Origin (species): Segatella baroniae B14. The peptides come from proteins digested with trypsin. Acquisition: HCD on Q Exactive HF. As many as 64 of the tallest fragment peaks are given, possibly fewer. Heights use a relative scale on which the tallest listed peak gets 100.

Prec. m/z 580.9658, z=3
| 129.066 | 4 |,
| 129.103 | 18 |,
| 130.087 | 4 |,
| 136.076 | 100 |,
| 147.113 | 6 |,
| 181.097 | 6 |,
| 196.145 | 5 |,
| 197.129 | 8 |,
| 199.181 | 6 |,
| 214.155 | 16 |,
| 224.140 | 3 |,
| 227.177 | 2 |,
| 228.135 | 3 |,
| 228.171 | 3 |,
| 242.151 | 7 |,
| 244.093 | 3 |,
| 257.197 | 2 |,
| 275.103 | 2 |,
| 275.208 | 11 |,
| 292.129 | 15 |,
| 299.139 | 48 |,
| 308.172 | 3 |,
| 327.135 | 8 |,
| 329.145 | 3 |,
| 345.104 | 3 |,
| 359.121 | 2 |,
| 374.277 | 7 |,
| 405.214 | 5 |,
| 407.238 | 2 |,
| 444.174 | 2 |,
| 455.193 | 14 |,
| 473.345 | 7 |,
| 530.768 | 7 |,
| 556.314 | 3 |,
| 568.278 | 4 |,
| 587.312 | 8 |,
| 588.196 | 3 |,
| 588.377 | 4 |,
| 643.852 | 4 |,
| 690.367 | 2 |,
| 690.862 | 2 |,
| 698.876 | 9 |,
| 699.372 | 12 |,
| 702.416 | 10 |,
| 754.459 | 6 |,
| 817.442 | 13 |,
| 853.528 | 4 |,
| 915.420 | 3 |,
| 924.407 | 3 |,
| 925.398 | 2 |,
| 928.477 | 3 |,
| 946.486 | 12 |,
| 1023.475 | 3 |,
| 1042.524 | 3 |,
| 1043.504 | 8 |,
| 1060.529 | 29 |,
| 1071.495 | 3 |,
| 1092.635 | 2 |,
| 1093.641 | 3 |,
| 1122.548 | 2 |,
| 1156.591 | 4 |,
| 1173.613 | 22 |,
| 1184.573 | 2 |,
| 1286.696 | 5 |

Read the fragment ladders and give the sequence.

The precursor, m/z 580.9658 with charge state 3+, has neutral mass 1739.876 Da.

Series: y; read from: C-terminus; start: water plus a proton (19.018):
y1 147.113: +128.095 = K
y2 275.208: +128.095 = K
y3 374.277: +99.069 = V
y4 473.345: +99.068 = V
y5 588.377: +115.032 = D
y6 702.416: +114.039 = N
y7 817.442: +115.026 = D
y8 946.486: +129.044 = E
y9 1060.529: +114.043 = N
y10 1173.613: +113.084 = L/I
y11 1286.696: +113.083 = L/I
How far from the last y ion to MH+? 454.19 = an unresolved gap

b series, N-terminal residue first, counted from a proton (1.007):
b2 327.135: +326.128 = perhaps Y + Y
b3 455.193: +128.058 = Q
b4 568.278: +113.085 = L/I

Together the steps give [gap 326.128]QLLNEDNDVVKK, with each open stretch written as its mass. Leu and Ile weigh the same, so both are written L.

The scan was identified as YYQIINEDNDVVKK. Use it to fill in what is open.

The gap of 326.128 is YY, calculated 326.127.
Whole peptide: calculated 1739.873 Da, measured 1739.876.

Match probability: 0.99
Peaks accounted for:
| m/z | ion |
|---|---|
| 129.103 | y1-H2O+ |
| 130.087 | y1-NH3+ |
| 136.076 | Y immonium |
| 147.113 | y1+ |
| 199.181 | internal II-CO |
| 214.155 | internal QI-CO |
| 227.177 | internal II |
| 228.135 | internal IN |
| 228.171 | internal VK |
| 242.151 | internal QI |
| 244.093 | internal NE |
| 257.197 | y2-H2O+ |
| 275.208 | y2+ |
| 292.129 | internal YQ |
| 299.139 | a2+ |
| 327.135 | b2+ |
| 329.145 | internal NDV |
| 345.104 | internal DND |
| 359.121 | internal NED |
| 374.277 | y3+ |
| 405.214 | internal YQI |
| 444.174 | internal DNDV |
| 455.193 | b3+ |
| 473.345 | y4+ |
| 530.768 | y9++ |
| 568.278 | b4+ |
| 587.312 | y10++ |
| 588.377 | y5+ |
| 643.852 | y11++ |
| 698.876 | y12-H2O++ |
| 699.372 | y12-NH3++ |
| 702.416 | y6+ |
| 817.442 | y7+ |
| 928.477 | y8-H2O+ |
| 946.486 | y8+ |
| 1042.524 | y9-H2O+ |
| 1043.504 | y9-NH3+ |
| 1060.529 | y9+ |
| 1156.591 | y10-NH3+ |
| 1173.613 | y10+ |
| 1286.696 | y11+ |